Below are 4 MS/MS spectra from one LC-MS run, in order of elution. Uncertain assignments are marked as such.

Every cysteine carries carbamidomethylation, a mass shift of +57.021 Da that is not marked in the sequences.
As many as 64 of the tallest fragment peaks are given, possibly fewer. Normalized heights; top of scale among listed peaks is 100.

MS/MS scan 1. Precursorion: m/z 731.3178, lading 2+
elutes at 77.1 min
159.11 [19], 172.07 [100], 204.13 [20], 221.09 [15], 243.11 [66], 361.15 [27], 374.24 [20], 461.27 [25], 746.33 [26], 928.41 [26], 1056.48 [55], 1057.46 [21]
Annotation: y2+ +GK 204.13; y4+ +GL 374.24; y5+ +S 461.27; y9+ 928.41; b2+ +GN 172.07; b3+ +A 243.11
Proposed peptides:
* GNAYGAGCSYSGLGK | strong

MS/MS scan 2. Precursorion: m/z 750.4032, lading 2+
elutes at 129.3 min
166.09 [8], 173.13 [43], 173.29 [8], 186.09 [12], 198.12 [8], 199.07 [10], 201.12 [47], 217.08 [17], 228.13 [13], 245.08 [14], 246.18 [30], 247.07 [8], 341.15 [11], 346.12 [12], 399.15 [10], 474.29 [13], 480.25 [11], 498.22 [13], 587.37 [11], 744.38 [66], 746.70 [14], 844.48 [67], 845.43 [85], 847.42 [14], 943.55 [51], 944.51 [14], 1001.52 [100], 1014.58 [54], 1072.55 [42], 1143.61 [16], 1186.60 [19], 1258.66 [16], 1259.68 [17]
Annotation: y7+ 744.38; y8+ +T 845.43; y9+ +V 944.51; y10+ +G 1001.52; y11+ +A 1072.55; y12+ +N 1186.60; b2+ +SL 201.12; a2+ 173.13; NA internal 186.09; LN internal 228.13
Proposed peptides:
* SLLNAGVTPCGLGAR[+14.0157] | moderate

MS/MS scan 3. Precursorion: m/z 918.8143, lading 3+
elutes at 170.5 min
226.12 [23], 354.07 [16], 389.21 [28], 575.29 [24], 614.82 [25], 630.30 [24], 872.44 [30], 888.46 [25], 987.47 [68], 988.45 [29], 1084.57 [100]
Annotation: -
Proposed peptides: not identified

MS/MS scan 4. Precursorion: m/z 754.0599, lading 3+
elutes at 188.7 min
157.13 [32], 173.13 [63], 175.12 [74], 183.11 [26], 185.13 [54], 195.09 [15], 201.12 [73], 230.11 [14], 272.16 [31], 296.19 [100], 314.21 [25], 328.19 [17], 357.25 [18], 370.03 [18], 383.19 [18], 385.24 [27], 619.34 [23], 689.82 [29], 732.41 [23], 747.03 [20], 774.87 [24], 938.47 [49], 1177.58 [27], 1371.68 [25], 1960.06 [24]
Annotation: y1+ +R 175.12; y11++ 689.82; y13++ +IG 774.87; b2+ +LS 201.12; b3+ +L 314.21; b4+ +A 385.24; y10-CH4SO+ 1177.58; b2-H2O+ 183.11; b3-H2O+ 296.19; a2+ 173.13; a4+ 357.25; LA-CO internal 157.13; LA internal 185.13; GH internal 195.09; QT internal 230.11; SLA internal 272.16; IVD internal 328.19
Proposed peptides:
* LSLAIVDIGHQTTDFLM[+15.9949]VDR | very weak

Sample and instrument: The sample: organism: Trichodesmium; material: colonies of mixed morphology; setting: open ocean surface, subtropical Atlantic; extract: SDS protein extract, tryptic digest. The peptides result from digestion with trypsin. The mass spectrometer used for acquisition was Q Exactive HF.